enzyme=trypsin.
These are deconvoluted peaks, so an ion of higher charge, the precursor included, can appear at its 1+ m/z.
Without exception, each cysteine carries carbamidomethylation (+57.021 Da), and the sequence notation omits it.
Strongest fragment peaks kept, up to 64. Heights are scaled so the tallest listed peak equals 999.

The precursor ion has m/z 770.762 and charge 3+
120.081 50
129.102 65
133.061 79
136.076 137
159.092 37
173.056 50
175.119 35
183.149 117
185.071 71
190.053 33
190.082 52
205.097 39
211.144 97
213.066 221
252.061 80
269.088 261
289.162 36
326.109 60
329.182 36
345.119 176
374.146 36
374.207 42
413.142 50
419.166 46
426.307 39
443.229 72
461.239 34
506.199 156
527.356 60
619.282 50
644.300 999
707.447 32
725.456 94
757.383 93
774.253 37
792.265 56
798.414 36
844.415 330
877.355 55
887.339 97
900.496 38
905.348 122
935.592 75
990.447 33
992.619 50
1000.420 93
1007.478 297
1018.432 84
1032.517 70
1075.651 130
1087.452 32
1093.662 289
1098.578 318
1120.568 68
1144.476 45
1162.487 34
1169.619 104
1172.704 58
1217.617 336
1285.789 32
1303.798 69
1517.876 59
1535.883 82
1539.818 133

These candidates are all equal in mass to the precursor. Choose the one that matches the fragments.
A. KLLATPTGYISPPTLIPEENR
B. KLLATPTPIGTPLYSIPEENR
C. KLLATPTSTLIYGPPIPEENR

Option B. Count of matched b and y ions: 7 for A, 15 for B and 7 for C.

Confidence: very strong
Peak annotations:
175.12  y(1)
289.16  y(2)
644.30  y(5)
757.38  y(6)
844.42  y(7)
1007.48  y(8)
1120.57  y(9)
1217.62  y(10)
426.31  b(4)
527.36  b(5)
725.46  b(7)
935.59  b(9)
992.62  b(10)
1093.66  b(11)
1303.80  b(13)
990.45  y(8)-NH3
707.45  b(7)-H2O
1075.65  b(11)-H2O
1172.70  b(12)-H2O
1285.79  b(13)-H2O
1535.88  b(15)-H2O
183.15  internal PI-CO
211.14  internal PI
374.21  internal PLY
461.24  internal PLYS
136.08  Imm-Y